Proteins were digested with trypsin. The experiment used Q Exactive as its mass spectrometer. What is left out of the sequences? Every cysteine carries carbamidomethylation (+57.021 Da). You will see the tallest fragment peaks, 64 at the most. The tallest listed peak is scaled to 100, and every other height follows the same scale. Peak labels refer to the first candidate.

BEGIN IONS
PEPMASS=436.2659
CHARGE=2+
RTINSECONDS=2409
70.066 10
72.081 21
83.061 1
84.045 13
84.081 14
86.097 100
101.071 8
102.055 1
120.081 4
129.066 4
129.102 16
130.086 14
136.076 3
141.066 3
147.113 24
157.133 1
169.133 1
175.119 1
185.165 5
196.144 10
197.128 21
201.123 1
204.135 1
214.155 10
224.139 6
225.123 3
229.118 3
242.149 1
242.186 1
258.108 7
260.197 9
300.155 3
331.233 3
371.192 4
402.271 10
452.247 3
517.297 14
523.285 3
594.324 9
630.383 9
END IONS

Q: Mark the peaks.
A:
m/z 86.097: imm L/I
m/z 147.113: y1+
m/z 129.102: y1-H2O+
m/z 130.086: y1-NH3+
m/z 517.297: y5+
m/z 84.081: imm K-NH3
m/z 84.045: imm Q-NH3
m/z 214.155: a2+
m/z 402.271: y4+
m/z 630.383: y6+
m/z 260.197: y2+
m/z 594.324: b6-H2O+
m/z 101.071: a1+
m/z 258.108: internal DAA
m/z 224.139: b2-H2O+
m/z 371.192: internal LDAA
m/z 523.285: b5-H2O+
m/z 229.118: internal LD
m/z 452.247: b4-H2O+
m/z 225.123: b2-NH3+
m/z 300.155: internal LDA
m/z 331.233: y3+
m/z 242.186: y2-H2O+
m/z 201.123: internal LD-CO
m/z 242.149: b2+

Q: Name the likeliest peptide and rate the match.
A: QLLDAALK (prob. 99%)

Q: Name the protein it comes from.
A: Anaerobic glycerol-3-phosphate dehydrogenase subunit C (glpC, P0A997), residues 123 to 130.

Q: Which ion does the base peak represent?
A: m/z 86.097, ion imm L/I, the immonium ion of leucine or isoleucine.